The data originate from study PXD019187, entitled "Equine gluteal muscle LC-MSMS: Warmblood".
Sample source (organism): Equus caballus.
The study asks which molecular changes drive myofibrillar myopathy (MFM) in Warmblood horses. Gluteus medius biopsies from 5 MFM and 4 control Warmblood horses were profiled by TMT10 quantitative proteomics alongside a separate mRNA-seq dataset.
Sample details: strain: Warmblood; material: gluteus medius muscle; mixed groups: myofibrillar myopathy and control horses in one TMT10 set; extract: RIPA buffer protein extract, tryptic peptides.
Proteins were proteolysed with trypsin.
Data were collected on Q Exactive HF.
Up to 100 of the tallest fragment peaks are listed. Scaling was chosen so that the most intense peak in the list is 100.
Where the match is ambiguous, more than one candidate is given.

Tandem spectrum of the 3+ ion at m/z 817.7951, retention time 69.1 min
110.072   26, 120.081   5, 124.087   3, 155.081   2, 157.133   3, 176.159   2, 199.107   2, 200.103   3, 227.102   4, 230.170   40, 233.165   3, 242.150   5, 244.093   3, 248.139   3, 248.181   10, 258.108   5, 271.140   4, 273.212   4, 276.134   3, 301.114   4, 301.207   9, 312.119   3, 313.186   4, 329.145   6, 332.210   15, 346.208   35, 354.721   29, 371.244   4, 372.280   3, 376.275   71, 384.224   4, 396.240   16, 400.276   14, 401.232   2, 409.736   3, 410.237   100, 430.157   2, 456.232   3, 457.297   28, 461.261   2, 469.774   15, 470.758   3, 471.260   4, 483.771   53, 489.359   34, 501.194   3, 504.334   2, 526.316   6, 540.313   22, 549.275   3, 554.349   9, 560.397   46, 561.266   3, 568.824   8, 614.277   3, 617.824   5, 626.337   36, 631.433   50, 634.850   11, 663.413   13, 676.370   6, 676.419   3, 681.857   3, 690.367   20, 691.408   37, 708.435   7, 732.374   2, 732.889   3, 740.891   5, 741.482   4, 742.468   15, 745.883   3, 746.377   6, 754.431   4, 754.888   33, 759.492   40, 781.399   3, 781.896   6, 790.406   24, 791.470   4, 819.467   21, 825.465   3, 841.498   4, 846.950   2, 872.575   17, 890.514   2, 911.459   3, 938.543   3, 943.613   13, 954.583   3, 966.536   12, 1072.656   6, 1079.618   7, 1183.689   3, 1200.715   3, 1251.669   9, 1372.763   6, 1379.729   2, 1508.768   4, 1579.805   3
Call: [TMT6plex]-AVGPHQFLGDQEAIQAAIK[TMT6plex] (0.99)
Modifications: a TMT 6/10/11-plex tag on the N-terminus and a TMT 6/10/11-plex tag on K19
Chemical formula: C105[13C]8H181N27[15N]2O31
Monoisotopic mass: 2450.3687 Da
Precursor error: -2.1 ppm
Intensity explained: 82%
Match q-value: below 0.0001
Precursor neutral mass: 2450.363 Da
Marked peaks:
mz,ion
110.072,imm H
120.081,imm F
155.081,GP internal
200.103,QA internal
230.170,cleaved tag
242.150,IQ internal
244.093,DQ internal
248.139,QF-CO internal
258.108,QE internal
271.140,QAA internal
273.212,a1
276.134,QF internal
301.114,GDQ internal
301.207,b1
313.186,AIQ internal
329.145,QEA internal
346.208,b5++
372.280,a2
376.275,y1
384.224,AIQA internal
400.276,b2
401.232,b6-H2O++
410.237,b6++
430.157,GDQE internal
457.297,b3
483.771,b7++
489.359,y2
540.313,b8++
554.349,b4
560.397,y3
568.824,b9++
617.824,b10-NH3++
626.337,b10++
631.433,y4
663.413,a5
681.857,b11-NH3++
690.367,b11++
691.408,b5
742.468,y5-NH3
745.883,b12-H2O++
746.377,b12-NH3++
754.888,b12++
759.492,y5
781.399,b13-H2O++
781.896,b13-NH3++
790.406,b13++
791.470,a6
819.467,b6
846.950,b14++
872.575,y6
938.543,a7
943.613,y7
966.536,b7
1072.656,y8
1079.618,b8
1183.689,y9-NH3
1200.715,y9
1251.669,b10
1372.763,y11
1379.729,b11
1508.768,b12
1579.805,b13